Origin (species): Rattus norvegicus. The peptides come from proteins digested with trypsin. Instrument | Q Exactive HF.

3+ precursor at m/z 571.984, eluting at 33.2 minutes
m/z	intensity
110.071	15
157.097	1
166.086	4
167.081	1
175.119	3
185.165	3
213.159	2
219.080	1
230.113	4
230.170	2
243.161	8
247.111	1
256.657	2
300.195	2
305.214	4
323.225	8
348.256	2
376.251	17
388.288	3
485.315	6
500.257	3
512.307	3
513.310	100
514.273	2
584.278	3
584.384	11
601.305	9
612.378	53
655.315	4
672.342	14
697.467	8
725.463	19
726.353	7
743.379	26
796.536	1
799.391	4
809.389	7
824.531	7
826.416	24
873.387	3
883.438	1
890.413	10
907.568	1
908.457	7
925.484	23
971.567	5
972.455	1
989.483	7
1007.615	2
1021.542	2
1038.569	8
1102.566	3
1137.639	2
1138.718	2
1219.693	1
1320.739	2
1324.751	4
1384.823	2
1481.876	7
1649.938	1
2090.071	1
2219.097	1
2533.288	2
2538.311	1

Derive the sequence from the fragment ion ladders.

Precursor at m/z 571.984 and 3+, hence neutral mass 1712.930 Da.

Stepping through the y ions from the C-terminus, beginning from water plus a proton (19.018):
y2 230.113: +211.095 = perhaps N + P (order unknown)
y4 500.257: +270.144 = perhaps N + R (order unknown)
y5 601.305: +101.048 = T
y6 672.342: +71.037 = A
y7 743.379: +71.037 = A
y8 890.413: +147.034 = M(+15.99)
y9 989.483: +99.070 = V
y10 1102.566: +113.083 = L/I
Intact peptide (MH+) less the final y ion: 611.37 = residues not identified by this step

We read the b series from the N-terminus, starting from a proton (1.007):
b1 376.251: +375.244 = A with the terminal +304.21
b2 513.310: +137.059 = H
b3 612.378: +99.068 = V
b4 725.463: +113.085 = L/I
b5 824.531: +99.068 = V
b6 971.567: +147.036 = M(+15.99)

Together the steps give [TMTpro]-AHVLVM[Oxidation]AAT[270.144 Da][211.095 Da], with each open stretch written as its mass. Leu and Ile weigh the same, so both are written L.

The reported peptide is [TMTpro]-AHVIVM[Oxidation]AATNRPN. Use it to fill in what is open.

The gap of 270.144 is NR, calculated 270.144.
The gap of 211.095 is PN, calculated 211.096.
Calculated mass 1712.932 Da; observed 1712.930 Da.

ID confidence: high, 99%
Assignments: 110.071 Imm-H, 185.165 VI-CO internal, 213.159 VI internal, 219.080 M[Oxidation]A internal, 230.113 y2, 247.111 VM[Oxidation] internal, 305.214 intact tag, 348.256 a1, 376.251 b1, 485.315 a2, 500.257 y4, 513.310 b2, 584.278 y5-NH3, 584.384 a3, 601.305 y5, 612.378 b3, 655.315 y6-NH3, 672.342 y6, 697.467 a4, 725.463 b4, 726.353 y7-NH3, 743.379 y7, 796.536 a5, 824.531 b5, 826.416 y8-CH4SO, 873.387 y8-NH3, 890.413 y8, 907.568 b6-CH4SO, 925.484 y9-CH4SO, 971.567 b6, 972.455 y9-NH3, 989.483 y9, 1038.569 y10-CH4SO, 1102.566 y10, 1137.639 y11-CH4SO